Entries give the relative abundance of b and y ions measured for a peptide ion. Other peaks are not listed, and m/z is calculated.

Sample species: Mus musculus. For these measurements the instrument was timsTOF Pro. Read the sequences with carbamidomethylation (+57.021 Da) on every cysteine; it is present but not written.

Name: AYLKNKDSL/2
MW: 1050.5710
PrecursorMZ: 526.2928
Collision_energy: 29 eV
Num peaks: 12
334.161 7 y3
348.192 9 b3
462.256 24 y4
476.287 6 b4
576.299 78 y5
590.330 19 b5
704.394 100 y6
718.425 19 b6
817.478 86 y7
833.452 22 b7
920.484 6 b8
980.541 9 y8

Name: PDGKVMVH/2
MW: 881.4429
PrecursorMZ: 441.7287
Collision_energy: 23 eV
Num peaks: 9
386.186 46 y3
398.203 75 b4
485.254 76 y4
497.272 100 b5
613.349 18 y5
628.312 51 b6
670.370 46 y6
727.381 40 b7
785.397 66 y7

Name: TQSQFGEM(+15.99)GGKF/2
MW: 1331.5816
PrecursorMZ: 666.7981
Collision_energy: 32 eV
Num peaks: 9
317.146 86 b3
555.260 49 y5
592.273 82 b5
684.302 96 y6
741.324 100 y7
778.337 27 b7
888.392 37 y8
1016.451 67 y9
1103.483 53 y10

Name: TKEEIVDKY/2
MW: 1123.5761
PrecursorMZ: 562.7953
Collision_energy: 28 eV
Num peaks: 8
359.193 68 b3
425.203 100 y3
524.271 69 y4
601.319 100 b5
637.356 67 y5
766.398 39 y6
815.415 58 b7
895.441 87 y7